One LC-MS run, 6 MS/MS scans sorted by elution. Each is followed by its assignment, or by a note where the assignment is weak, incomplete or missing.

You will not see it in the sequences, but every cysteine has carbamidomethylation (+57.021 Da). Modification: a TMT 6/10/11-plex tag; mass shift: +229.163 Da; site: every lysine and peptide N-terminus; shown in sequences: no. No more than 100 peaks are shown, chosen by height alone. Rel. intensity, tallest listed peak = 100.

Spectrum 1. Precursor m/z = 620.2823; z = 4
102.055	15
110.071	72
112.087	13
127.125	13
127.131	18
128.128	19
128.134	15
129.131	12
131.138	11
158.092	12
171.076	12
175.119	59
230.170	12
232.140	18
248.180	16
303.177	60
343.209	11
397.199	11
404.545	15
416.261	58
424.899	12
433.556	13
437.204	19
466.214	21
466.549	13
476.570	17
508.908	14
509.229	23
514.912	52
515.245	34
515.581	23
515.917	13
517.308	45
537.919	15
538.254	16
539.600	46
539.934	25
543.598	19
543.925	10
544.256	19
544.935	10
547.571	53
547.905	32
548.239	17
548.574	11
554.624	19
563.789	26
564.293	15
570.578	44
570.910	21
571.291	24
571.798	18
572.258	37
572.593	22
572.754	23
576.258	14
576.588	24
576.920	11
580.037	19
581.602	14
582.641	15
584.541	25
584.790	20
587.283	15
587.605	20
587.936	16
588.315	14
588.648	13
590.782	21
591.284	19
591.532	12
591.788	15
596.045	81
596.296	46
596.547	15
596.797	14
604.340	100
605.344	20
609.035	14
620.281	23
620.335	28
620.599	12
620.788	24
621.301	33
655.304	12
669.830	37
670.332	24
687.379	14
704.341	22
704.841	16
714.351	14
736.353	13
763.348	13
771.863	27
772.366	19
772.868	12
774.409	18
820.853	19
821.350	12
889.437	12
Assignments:
mz,ion
175.12,y1
232.14,y2
303.18,y3
416.26,y4
517.31,y5
604.34,y6
590.78,b7 2+
655.30,b8 2+
437.20,b8 3+
466.21,b9 3+
509.23,b10 3+
820.85,b11 2+
547.57,b11 3+
158.09,y1-NH3
687.38,y7-CH4SO
774.41,y8-CH4SO
889.44,y9-CH4SO
576.26,y11-H2O 2+
714.35,b10-H3PO4 2+
771.86,b11-H3PO4 2+
620.28,parent 4+
102.06,E immonium
110.07,H immonium
112.09,R-NH3 immonium
230.17,tag ion
127.13,reporter
127.13,reporter
128.13,reporter
128.13,reporter
129.13,reporter
131.14,reporter
466.55,b9 3+ 13C
547.91,b11 3+ 13C
548.24,b11 3+ 13C2
548.57,b11 3+ 13C3
591.28,b7 2+ 13C
591.79,b7 2+ 13C2
605.34,y6 13C
772.37,b11-H3PO4 2+ 13C
772.87,b11-H3PO4 2+ 13C2
821.35,b11 2+ 13C
Candidate: RNS(ph)YRGHESEDSM(ox)STLAGR - confident, 99%
Elemental formula: C93[13C]4H158N32[15N]O39PS; Theoretical neutral mass: 2477.0958 Da; Bonds covered: 11 of 18; Observed mass: 2477.100 Da

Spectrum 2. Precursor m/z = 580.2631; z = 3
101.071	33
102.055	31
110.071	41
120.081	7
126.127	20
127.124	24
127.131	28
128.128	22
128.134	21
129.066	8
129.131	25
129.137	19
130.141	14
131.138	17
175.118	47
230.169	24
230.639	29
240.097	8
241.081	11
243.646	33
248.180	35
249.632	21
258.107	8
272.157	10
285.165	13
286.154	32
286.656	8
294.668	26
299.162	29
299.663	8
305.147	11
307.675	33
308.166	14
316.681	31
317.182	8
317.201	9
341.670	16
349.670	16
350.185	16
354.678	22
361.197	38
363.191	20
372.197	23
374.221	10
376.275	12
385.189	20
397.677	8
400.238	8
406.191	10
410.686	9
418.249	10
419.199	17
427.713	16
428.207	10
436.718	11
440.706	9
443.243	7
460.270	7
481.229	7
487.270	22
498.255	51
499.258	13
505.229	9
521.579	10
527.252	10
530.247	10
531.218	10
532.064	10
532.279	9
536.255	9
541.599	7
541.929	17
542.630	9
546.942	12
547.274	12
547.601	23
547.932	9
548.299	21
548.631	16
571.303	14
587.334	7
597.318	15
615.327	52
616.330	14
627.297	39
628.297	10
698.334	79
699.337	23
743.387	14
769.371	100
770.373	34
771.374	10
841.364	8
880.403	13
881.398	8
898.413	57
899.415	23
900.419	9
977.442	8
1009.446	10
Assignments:
mz,ion
175.12,y1
361.20,y2
498.26,y3
249.63,y3 2+
627.30,y4
698.33,y5
349.67,y5 2+
769.37,y6
385.19,y6 2+
898.41,y7
317.20,b1
418.25,b2
841.36,b5
481.23,y3-NH3
305.15,y4-H2O 2+
880.40,y7-H2O
440.71,y7-H2O 2+
1009.45,y8-NH3
505.23,y8-NH3 2+
400.24,b2-H2O
487.27,b3-H3PO4
615.33,b4-H3PO4
743.39,b5-H3PO4
547.60,parent-H3PO4 3+
240.10,int QE-H2O
258.11,int QE
101.07,Q immonium
102.06,E immonium
110.07,H immonium
230.17,tag ion
126.13,reporter
127.12,reporter
127.13,reporter
128.13,reporter
128.13,reporter
129.13,reporter
129.14,reporter
130.14,reporter
131.14,reporter
499.26,y3 13C
547.93,parent-H3PO4 3+ 13C
616.33,b4-H3PO4 13C
628.30,y4 13C
699.34,y5 13C
770.37,y6 13C
771.37,y6 13C2
881.40,y7-H2O 13C
899.42,y7 13C
900.42,y7 13C2
Candidate: STS(ph)QQEAAEHWR - fairly confident, 95%
Elemental formula: C67[13C]4H109N21[15N]O27P; Theoretical neutral mass: 1737.7675 Da; Bonds covered: 9 of 11; Observed mass: 1737.767 Da

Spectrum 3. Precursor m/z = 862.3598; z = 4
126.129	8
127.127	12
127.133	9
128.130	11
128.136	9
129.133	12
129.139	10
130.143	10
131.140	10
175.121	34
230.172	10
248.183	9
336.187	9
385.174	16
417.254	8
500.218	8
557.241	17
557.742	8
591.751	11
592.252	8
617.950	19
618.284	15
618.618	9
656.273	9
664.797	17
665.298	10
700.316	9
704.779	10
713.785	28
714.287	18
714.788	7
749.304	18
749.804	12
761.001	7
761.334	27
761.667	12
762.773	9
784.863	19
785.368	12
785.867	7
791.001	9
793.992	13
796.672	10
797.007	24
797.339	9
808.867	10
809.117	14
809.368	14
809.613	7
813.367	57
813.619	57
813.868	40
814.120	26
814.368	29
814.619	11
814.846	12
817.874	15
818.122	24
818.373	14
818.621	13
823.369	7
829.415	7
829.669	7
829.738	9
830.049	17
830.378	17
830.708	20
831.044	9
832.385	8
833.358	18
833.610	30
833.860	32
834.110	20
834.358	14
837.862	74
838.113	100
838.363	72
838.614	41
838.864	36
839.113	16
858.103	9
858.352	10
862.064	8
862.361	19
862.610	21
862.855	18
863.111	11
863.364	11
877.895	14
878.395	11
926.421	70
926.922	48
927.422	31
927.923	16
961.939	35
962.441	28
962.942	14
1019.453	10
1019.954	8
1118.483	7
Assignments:
mz,ion
175.12,y1
417.25,y5 2+
784.86,y11 2+
877.90,y13 2+
926.42,y14 2+
617.95,y14 3+
961.94,y15 2+
1019.45,y16 2+
385.17,b4 2+
500.22,b6 2+
557.24,b7 2+
762.77,b10 2+
1118.48,y18-H3PO4 2+
336.19,b4-H3PO4 2+
591.75,b8-H3PO4 2+
656.27,b9-H3PO4 2+
713.79,b10-H3PO4 2+
749.30,b11-H3PO4 2+
837.86,parent-H3PO4 4+
858.10,parent-NH3 4+
862.36,parent 4+
126.13,reporter
127.13,reporter
127.13,reporter
128.13,reporter
128.14,reporter
129.13,reporter
129.14,reporter
130.14,reporter
131.14,reporter
557.74,b7 2+ 13C
592.25,b8-H3PO4 2+ 13C
618.28,y14 3+ 13C
618.62,y14 3+ 13C2
714.29,b10-H3PO4 2+ 13C
714.79,b10-H3PO4 2+ 13C2
749.80,b11-H3PO4 2+ 13C
785.37,y11 2+ 13C
785.87,y11 2+ 13C2
838.11,parent-H3PO4 4+ 13C
838.36,parent-H3PO4 4+ 13C2
838.61,parent-H3PO4 4+ 13C3
858.35,parent-NH3 4+ 13C
862.61,parent 4+ 13C
862.86,parent 4+ 13C2
863.11,parent 4+ 13C3
878.40,y13 2+ 13C
926.92,y14 2+ 13C
927.42,y14 2+ 13C2
927.92,y14 2+ 13C3
962.44,y15 2+ 13C
962.94,y15 2+ 13C2
1019.95,y16 2+ 13C
Candidate: T(ph)RSDTENS(ph)EDAPGEGMCEEESVKDR - tentative, 50%; alternatively TRS(ph)DTENS(ph)EDAPGEGMCEEESVKDR - tentative, 45%
Same sequence; the site is what is uncertain.
Observed mass: 3445.410 Da

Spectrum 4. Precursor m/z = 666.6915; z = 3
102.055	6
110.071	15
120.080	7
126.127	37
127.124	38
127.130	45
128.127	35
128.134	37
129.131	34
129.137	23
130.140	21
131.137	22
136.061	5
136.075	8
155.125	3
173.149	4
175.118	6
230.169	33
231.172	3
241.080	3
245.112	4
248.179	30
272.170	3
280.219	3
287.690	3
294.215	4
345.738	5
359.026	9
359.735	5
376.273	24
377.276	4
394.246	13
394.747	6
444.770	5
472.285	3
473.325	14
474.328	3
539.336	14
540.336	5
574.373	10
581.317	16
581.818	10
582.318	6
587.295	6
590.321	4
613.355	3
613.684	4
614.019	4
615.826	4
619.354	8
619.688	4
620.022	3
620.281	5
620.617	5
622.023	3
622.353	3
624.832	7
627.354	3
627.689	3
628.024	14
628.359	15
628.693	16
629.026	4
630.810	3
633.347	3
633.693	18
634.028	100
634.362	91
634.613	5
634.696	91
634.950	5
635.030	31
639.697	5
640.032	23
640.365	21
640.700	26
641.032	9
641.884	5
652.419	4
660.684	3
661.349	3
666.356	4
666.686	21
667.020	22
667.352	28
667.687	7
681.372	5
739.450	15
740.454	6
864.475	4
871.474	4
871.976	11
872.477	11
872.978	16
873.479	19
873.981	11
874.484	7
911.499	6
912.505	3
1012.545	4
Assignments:
mz,ion
376.27,y1
539.34,y2
652.42,y3
739.45,y4
911.50,y6
1012.55,y7
294.22,b1 2+
359.74,b2 2+
394.25,b3-H3PO4 2+
444.77,b4-H3PO4 2+
581.32,b7-H3PO4 2+
624.83,b8-H3PO4 2+
681.37,b9-H3PO4 2+
634.03,parent-H3PO4 3+
660.68,parent-H2O 3+
666.69,parent 3+
136.08,Y immonium
230.17,tag ion
126.13,reporter
127.12,reporter
127.13,reporter
128.13,reporter
128.13,reporter
129.13,reporter
129.14,reporter
130.14,reporter
131.14,reporter
231.17,tag ion 13C
377.28,y1 13C
394.75,b3-H3PO4 2+ 13C
540.34,y2 13C
581.82,b7-H3PO4 2+ 13C
582.32,b7-H3PO4 2+ 13C2
634.36,parent-H3PO4 3+ 13C
634.70,parent-H3PO4 3+ 13C2
635.03,parent-H3PO4 3+ 13C3
667.02,parent 3+ 13C
667.35,parent 3+ 13C2
667.69,parent 3+ 13C3
740.45,y4 13C
912.51,y6 13C
Candidate: KMS(ph)TTGDSLYK - fairly confident, 95%
Elemental formula: C76[13C]12H148N16[15N]3O28PS; Theoretical neutral mass: 1997.0513 Da; Bonds covered: 8 of 10; Observed mass: 1997.053 Da

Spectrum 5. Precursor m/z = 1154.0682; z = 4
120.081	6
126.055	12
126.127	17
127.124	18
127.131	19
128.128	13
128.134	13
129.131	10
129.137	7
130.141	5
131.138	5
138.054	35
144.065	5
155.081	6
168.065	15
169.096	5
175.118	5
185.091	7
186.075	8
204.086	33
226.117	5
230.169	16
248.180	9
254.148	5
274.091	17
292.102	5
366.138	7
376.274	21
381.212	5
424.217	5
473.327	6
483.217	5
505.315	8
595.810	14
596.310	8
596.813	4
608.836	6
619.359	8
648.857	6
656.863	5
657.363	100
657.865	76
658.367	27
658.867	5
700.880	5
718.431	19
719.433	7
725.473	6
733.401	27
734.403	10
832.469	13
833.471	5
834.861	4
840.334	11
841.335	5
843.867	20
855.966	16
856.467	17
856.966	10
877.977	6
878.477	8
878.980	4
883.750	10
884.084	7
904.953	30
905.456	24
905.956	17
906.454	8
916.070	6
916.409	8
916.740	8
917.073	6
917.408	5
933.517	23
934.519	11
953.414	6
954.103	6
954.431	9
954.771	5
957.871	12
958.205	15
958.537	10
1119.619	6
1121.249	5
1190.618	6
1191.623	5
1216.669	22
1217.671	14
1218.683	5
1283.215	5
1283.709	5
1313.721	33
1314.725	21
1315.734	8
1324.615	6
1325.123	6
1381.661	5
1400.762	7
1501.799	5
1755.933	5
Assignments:
mz,ion
376.27,y1
505.32,y2
619.36,y3
733.40,y4
832.47,y5
933.52,y6
1119.62,y8
1216.67,y9
608.84,y9 2+
1313.72,y10
657.36,y10 2+
1400.76,y11
700.88,y11 2+
1501.80,y12
877.98,y15 2+
718.43,b4
916.07,b20 3+
648.86,y10-NH3 2+
1190.62,b8-H3PO4
595.81,b8-H3PO4 2+
904.95,b13-H3PO4 2+
1324.62,b20-H3PO4 2+
155.08,int PG
185.09,int SP
254.15,int PGV
381.21,int PPSV
120.08,F immonium
230.17,tag ion
126.13,reporter
127.12,reporter
127.13,reporter
128.13,reporter
128.13,reporter
129.13,reporter
129.14,reporter
130.14,reporter
131.14,reporter
596.31,b8-H3PO4 2+ 13C
596.81,b8-H3PO4 2+ 13C2
657.87,y10 2+ 13C
658.37,y10 2+ 13C2
658.87,y10 2+ 13C3
719.43,b4 13C
734.40,y4 13C
833.47,y5 13C
878.48,y15 2+ 13C
878.98,y15 2+ 13C2
905.46,b13-H3PO4 2+ 13C
905.96,b13-H3PO4 2+ 13C2
906.45,b13-H3PO4 2+ 13C3
916.41,b20 3+ 13C
916.74,b20 3+ 13C2
917.07,b20 3+ 13C3
934.52,y6 13C
1191.62,b8-H3PO4 13C
1217.67,y9 13C
1218.68,y9 13C2
1314.73,y10 13C
1315.73,y10 13C2
1325.12,b20-H3PO4 2+ 13C
Candidate: FLLDCRSS(ph)PLART(ph)PPCCLPDIPGVTSPPSVTVNNEK - fairly confident, 85%; alternatively FLLDCRS(ph)SPLART(ph)PPCCLPDIPGVTSPPSVTVNNEK - doubtful, 10%
Same sequence; the site is what is uncertain.
Elemental formula: C188[13C]8H322N50[15N]2O65P2S3; Theoretical neutral mass: 4612.2336 Da; Bonds covered: 14 of 35; Observed mass: 4612.244 Da

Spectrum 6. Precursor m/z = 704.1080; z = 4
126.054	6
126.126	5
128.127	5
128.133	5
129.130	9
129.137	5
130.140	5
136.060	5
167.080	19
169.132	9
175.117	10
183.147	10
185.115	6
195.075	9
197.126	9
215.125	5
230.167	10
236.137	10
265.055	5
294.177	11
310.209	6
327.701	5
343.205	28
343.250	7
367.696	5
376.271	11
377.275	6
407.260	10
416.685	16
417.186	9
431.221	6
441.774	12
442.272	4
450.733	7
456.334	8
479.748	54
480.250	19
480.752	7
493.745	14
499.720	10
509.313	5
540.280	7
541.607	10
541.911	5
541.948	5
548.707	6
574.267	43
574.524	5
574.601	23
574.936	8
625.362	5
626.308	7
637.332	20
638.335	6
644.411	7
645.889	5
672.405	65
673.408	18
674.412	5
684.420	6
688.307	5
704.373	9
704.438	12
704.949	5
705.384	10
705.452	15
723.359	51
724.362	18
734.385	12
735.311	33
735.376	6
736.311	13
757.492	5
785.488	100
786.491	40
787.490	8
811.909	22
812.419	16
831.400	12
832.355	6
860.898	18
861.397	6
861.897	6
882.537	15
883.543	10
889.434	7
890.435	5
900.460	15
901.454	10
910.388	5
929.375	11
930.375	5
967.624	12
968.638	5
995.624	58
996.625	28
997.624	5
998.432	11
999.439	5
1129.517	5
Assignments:
mz,ion
175.12,y1
343.21,y3
735.31,y6
832.36,y7
416.69,y7 2+
548.71,y9 2+
343.25,b1
456.33,b2
672.41,b4
785.49,b5
882.54,b6
995.62,b7
540.28,y5-H3PO4
637.33,y6-H3PO4
734.39,y7-H3PO4
367.70,y7-H3PO4 2+
998.43,y9-H3PO4
499.72,y9-H3PO4 2+
860.90,y17-H3PO4 2+
644.41,a4
757.49,a5
967.62,a7
169.13,int PV-CO
197.13,int PV
265.06,int PS(ph)
294.18,int PPV
310.21,int PVL
407.26,int LPPV
230.17,tag ion
126.13,reporter
128.13,reporter
128.13,reporter
129.13,reporter
129.14,reporter
130.14,reporter
417.19,y7 2+ 13C
638.34,y6-H3PO4 13C
673.41,b4 13C
674.41,b4 13C2
736.31,y6 13C
786.49,b5 13C
787.49,b5 13C2
861.40,y17-H3PO4 2+ 13C
861.90,y17-H3PO4 2+ 13C2
883.54,b6 13C
996.63,b7 13C
997.62,b7 13C2
999.44,y9-H3PO4 13C
Candidate: LLSELPLPPVLSGGDPS(ph)PPQS(ph)PAR - confident, 98%
Elemental formula: C117[13C]4H200N29[15N]O42P2; Theoretical neutral mass: 2812.4016 Da; Bonds covered: 11 of 23; Observed mass: 2812.403 Da

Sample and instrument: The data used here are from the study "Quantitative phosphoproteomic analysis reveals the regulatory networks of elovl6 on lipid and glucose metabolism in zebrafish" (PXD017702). Organism: Danio rerio. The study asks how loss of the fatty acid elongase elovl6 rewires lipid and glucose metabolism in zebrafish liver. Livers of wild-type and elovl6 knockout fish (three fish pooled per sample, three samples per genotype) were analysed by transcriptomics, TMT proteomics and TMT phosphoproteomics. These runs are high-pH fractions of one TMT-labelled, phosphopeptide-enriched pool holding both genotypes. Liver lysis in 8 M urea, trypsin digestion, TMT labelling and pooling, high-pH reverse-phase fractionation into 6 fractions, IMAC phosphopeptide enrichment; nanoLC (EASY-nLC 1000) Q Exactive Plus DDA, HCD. The sample: material: liver; extract: IMAC phosphopeptide enrichment; tmt mix: wild type and elovl6 knockout livers. The proteins underwent trypsin digestion. Spectra were recorded on Q Exactive Plus using HCD fragmentation.